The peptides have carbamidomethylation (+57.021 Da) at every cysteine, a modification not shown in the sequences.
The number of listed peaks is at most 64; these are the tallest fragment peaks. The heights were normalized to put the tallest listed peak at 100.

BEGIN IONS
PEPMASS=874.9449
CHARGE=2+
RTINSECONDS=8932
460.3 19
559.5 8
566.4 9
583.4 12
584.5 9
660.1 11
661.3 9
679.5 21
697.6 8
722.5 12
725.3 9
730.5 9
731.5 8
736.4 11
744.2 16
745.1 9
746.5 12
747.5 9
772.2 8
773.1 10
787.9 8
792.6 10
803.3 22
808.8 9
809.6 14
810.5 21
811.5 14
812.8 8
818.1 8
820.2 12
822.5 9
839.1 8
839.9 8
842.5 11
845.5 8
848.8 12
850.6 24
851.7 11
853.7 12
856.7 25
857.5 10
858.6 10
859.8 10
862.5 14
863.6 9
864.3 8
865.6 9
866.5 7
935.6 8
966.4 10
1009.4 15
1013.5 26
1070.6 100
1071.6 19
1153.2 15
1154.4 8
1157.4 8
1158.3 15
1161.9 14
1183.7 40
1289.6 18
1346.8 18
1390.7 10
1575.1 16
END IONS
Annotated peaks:
m/z 460.3: y4
m/z 559.5: y5 +V
m/z 722.5: y6 +Y
m/z 850.6: y7 +Q
m/z 1013.5: y8 +Y
m/z 1070.6: y9 +G
m/z 1183.7: y10 +L
m/z 1346.8: y11 +Y
m/z 730.5: y12(2+) +L
m/z 566.4: b5
m/z 679.5: b6 +L
m/z 736.4: b7 +G
m/z 1289.6: b11
m/z 1390.7: b12 +T
m/z 851.7: y7 isotope
m/z 1071.6: y9 isotope
First choice: DSSLYLGYQYVTALR (confidence 99%)
PTMs: none
Molecular formula: C80H121N19O25
Intensity explained: 40%
Bonds covered: 10 of 14
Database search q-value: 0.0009
Residues whose order the peaks leave open: D1-S3, A13-R15

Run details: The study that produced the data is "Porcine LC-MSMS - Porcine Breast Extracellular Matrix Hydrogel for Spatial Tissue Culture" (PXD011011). The sample derives from Sus scrofa domesticus. Recorded for this sample: material: decellularized breast fatty tissue extracellular matrix. The peptides come from proteins digested with trypsin. Analysis was carried out on LTQ Orbitrap Elite. Fragment m/z values are accurate only to about 0.5.